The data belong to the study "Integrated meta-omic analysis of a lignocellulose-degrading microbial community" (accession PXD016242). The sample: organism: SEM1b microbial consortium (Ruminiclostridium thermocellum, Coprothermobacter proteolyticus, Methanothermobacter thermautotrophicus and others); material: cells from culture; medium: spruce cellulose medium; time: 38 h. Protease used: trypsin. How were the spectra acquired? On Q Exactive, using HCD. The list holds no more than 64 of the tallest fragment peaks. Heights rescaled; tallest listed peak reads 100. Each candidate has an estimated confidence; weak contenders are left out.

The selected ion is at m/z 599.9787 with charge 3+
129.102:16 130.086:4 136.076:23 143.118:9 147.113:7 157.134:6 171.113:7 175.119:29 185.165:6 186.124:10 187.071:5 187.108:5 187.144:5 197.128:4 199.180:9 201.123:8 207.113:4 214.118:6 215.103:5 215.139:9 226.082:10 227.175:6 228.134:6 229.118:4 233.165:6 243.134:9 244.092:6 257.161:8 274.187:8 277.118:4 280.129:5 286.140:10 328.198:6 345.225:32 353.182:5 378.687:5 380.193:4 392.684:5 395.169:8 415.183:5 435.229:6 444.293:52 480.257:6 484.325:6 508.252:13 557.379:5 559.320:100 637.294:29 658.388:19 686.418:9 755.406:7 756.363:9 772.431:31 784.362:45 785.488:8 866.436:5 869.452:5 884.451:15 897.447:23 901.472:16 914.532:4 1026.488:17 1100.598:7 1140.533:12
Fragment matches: 559.32 (y5) | 444.29 (y4) | 784.36 (b7) | 345.23 (y3) | 772.43 (y7) | 175.12 (y1) | 637.29 (b6) | 897.45 (b8) | 658.39 (y6) | 1026.49 (b9) | 901.47 (y8) | 884.45 (y8-NH3) | 508.25 (b5) | 1140.53 (b10) | 226.08 (int EN-H2O) | 186.12 (int NV-CO) | 286.14 (int DVA) | 143.12 (int VA-CO) | 243.13 (int LE) | 215.14 (int LE-CO) | 756.36 (a7) | 395.17 (b4) | 257.16 (y2-NH3) | 274.19 (y2) | 171.11 (int VA) | 755.41 (y7-NH3) | 328.20 (y3-NH3) | 244.09 (int EN) | 214.12 (int NV) | 480.26 (a5) | 215.10 (int VD) | 869.45 (a8) | 392.68 (b7²⁺) | 187.11 (int VD-CO) | 277.12 (int EF) | 380.19 (int EHL)
Best candidate: GAEHLEFLENVDVAVR
Chance of being right: 99%
Precursor error: +4.8 ppm
Matched intensity: 76%
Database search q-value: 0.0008
Protein match: MurF, putative (COPRO5265_0672, B5Y8C3)
Precursor neutral mass: 1796.914 Da
Peptide ends: one end was not made by the enzyme